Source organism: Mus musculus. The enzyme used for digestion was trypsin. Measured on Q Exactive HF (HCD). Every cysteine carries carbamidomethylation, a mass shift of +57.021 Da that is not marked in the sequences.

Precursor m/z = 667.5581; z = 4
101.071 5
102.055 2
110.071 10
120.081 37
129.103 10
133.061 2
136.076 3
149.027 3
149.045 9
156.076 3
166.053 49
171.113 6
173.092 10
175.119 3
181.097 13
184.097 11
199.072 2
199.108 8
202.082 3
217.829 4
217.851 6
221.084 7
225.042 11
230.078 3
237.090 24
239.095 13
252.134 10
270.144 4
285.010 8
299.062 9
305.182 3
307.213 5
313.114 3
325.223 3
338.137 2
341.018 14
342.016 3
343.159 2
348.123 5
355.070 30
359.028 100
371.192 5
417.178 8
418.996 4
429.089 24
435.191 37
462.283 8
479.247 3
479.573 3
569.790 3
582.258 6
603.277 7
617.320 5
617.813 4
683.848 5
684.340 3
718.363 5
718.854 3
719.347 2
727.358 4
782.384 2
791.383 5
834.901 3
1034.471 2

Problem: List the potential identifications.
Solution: KPVHPNDHVNK(+100.02)SQSSNDTFPTAM(+15.99) 0.90

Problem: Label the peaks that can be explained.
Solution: 166.05: y1, 435.19: y4, 120.08: immonium F, 237.09: y2, 252.13: PTA-18 internal, 173.09: y2-64, 110.07: immonium H, 417.18: y4-18, 462.28: b4, 582.26: y5, 307.21: b3-18, 718.36: b12-18^2, 101.07: immonium Q, 683.85: b11^2, 371.19: y4-64, 727.36: b12^2, 270.14: PTA internal, 718.85: b12-17^2, 569.79: b10^2, 325.22: b3, 834.90: b14^2, 102.06: y1-64, 1034.47: b18-18^2, 338.14: y3, 782.38: b13-18^2